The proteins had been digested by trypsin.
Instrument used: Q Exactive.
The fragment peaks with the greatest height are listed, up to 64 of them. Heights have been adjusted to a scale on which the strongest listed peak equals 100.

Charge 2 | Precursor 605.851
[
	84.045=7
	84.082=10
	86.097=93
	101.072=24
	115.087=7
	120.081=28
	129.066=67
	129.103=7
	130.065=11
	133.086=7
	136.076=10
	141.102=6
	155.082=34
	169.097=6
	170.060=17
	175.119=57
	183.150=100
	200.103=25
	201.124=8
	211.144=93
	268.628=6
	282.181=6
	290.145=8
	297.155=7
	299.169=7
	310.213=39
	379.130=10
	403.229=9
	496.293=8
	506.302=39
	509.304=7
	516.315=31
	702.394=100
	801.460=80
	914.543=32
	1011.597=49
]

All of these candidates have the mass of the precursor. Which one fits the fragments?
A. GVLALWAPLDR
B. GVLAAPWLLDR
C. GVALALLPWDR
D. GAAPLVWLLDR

Selected: D, GAAPLVWLLDR. How many b and y ions does each candidate match? 3 for A, 6 for B, 2 for C and 13 for D.

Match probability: 0.99
Marked peaks:
ion	m/z
Imm-L/I	86.097
a2	101.072
b2	129.066
int. AP-CO	141.102
int. AP	169.097
y1	175.119
int. PL-CO	183.150
b3	200.103
int. PL	211.144
int. APL	282.181
y2	290.145
b4	297.155
int. PLV	310.213
y3	403.229
int. PLVW	496.293
y8++	506.302
b6	509.304
y4	516.315
y5	702.394
y6	801.460
y7	914.543
y8	1011.597